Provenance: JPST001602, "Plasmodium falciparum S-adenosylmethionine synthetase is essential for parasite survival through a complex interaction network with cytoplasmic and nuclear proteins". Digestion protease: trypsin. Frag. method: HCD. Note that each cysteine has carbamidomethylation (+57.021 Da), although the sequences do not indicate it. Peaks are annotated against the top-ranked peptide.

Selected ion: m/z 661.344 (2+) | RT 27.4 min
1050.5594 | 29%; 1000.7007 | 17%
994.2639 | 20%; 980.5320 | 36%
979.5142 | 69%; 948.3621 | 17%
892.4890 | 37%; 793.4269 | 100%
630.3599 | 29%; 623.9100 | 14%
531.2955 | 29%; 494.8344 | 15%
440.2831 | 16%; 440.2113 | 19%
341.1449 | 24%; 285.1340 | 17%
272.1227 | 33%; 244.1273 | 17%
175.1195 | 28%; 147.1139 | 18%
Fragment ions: 175.1195: y1, 531.2955: y4, 630.3599: y5, 793.4269: y6, 892.4890: y7, 979.5142: y8, 1050.5594: y9, 272.1227: b3, 244.1273: a3
Interpretation: GDVASVYVQIDR - 99%
Mods: none
Chemical formula: C57H92N16O20
Calculated mass: 1320.6674 Da
Precursor neutral mass: 1320.673 Da